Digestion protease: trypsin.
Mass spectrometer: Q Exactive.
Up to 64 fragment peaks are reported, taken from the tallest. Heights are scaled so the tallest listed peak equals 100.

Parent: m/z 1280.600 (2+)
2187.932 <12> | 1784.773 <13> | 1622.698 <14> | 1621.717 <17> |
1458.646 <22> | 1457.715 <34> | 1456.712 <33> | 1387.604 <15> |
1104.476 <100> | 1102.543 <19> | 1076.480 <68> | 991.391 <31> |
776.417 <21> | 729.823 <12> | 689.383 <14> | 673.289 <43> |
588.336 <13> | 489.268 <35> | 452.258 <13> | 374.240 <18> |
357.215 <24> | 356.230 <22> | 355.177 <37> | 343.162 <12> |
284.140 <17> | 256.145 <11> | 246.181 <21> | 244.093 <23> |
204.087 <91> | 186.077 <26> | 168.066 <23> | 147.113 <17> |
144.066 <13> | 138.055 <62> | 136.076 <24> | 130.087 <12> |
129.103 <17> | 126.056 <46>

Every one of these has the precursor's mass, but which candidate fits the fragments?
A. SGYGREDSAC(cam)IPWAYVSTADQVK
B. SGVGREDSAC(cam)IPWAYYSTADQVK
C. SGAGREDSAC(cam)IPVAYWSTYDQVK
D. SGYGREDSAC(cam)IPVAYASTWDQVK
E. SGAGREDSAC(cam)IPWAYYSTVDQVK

Option E.

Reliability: 99%
Annotated peaks: y1 +K at 147.11 | y2 +V at 246.18 | y3 +Q at 374.24 | y4 +D at 489.27 | y5 +V at 588.34 | y6 +T at 689.38 | y7 +S at 776.42 | y9 +YY at 1102.54 | y12 +PWA at 1456.71 | b7 at 673.29 | b10 +SAC(cam) at 991.39 | b11 +I at 1104.48 | b13 +PW at 1387.60 | b14 +A at 1458.65 | b14 2+ at 729.82 | b15 +Y at 1621.72 | b16 +Y at 1784.77 | y1-H2O at 129.10 | y1-NH3 at 130.09 | y3-H2O at 356.23 | y3-NH3 at 357.22 | a11 at 1076.48 | DQ internal at 244.09 | PW-CO internal at 256.15 | PW internal at 284.14 | VDQ internal at 343.16 | PWA internal at 355.18 | immonium Y at 136.08 | y12 iso1 at 1457.72